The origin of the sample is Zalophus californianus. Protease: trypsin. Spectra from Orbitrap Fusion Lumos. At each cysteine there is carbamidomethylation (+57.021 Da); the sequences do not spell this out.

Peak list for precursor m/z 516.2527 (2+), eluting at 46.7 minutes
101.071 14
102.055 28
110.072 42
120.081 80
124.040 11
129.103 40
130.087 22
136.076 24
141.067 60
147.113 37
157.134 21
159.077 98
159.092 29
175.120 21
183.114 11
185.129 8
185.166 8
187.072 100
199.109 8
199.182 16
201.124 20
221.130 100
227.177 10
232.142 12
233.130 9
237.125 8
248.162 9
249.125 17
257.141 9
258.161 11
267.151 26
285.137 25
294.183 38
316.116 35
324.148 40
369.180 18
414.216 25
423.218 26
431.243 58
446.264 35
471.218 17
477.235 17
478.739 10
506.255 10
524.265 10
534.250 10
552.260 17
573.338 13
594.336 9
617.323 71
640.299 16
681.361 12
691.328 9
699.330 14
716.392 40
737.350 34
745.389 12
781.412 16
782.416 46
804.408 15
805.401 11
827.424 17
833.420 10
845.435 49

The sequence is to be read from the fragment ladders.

Precursor at m/z 516.2527 and 2+, hence neutral mass 1030.491 Da.

y ladder (C-terminus first), start = water + proton (19.018):
y1 147.113: +128.095 = K
y2 294.183: +147.070 = F
y3 431.243: +137.060 = H
y4 617.323: +186.080 = W
y5 716.392: +99.069 = V
y6 845.435: +129.043 = E
From the end of the y ladder to the whole peptide (MH+): 186.06 = possibly W, or A + D, or E + G (order not shown)

Reading from the N-terminal end, the b series starts at a proton (1.007):
b(n) 187.072: +186.065 = possibly W, or A + D, or E + G (order not shown)
b(n) 316.116: +129.044 = E

These steps get as far as {186.065}EVWHFK, leaving the gaps open.

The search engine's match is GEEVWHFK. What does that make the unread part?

186.065: GE, 186.064 by calculation
Its calculated mass is 1030.487 Da, and the precursor gives 1030.491.

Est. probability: 99%
Peak identities:
102.055: imm E
110.072: imm H
120.081: imm F
129.103: y1-H2O
130.087: y1-NH3
147.113: y1
159.077: a2
159.092: imm W
187.072: b2
257.141: int(HF-CO)
285.137: int(HF)
294.183: y2
316.116: b3
324.148: int(WH)
414.216: y3-NH3
423.218: y6++
431.243: y3
471.218: int(WHF)
478.739: y7-H2O++
552.260: int(EVWH)
617.323: y4
716.392: y5
827.424: y6-H2O
845.435: y6